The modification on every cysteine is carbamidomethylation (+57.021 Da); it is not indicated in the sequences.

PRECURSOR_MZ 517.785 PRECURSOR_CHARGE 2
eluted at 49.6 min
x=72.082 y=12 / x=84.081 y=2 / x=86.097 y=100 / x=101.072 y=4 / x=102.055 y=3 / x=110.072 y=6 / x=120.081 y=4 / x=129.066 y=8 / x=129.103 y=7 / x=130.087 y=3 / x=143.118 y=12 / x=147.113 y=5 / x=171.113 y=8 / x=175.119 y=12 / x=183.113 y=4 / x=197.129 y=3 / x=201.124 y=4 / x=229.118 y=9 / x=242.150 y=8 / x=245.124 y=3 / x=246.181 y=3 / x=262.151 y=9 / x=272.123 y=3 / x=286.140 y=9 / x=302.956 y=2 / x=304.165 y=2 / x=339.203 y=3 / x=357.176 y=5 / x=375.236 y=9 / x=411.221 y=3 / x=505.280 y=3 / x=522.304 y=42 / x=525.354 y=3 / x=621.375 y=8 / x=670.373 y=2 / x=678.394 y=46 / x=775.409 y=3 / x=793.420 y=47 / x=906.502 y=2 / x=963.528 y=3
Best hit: AGLDGVFLSR [confident, 99%]
Modified residues: none
Chemical formula: C46H75N13O14
Intensity explained: 89%
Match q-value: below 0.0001
Source protein: Asparaginase (FRAAL0720, Q0RSR6)
Residues: 69-78
Organism: Frankia alni
Measured neutral mass: 1033.555 Da
Interpreted peaks: y1 +R (175.119); y2 +S (262.151); y3 +L (375.236); y4 +F (522.304); y5 +V (621.375); y6 +G (678.394); y7 +D (793.420); y8 +L (906.502); y9 +G (963.528); b2 +AG (129.066); b3 +L (242.150); b4 +D (357.176); y2-NH3 (245.124); y4-NH3 (505.280); y7-H2O (775.409); a2 (101.072); internal GL-CO (143.118); internal GL (171.113); internal LS-H2O (183.113); internal LS (201.124); internal LD (229.118); internal DGV (272.123); internal GLD (286.140); internal GVF (304.165); immonium V (72.082); immonium L/I (86.097); immonium F (120.081)

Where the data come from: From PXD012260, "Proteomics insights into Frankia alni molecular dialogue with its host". Sample origin: Frankia alni ACN14a. Sample conditions: strain: ACN14a. Digested with trypsin. Instrument: Q Exactive.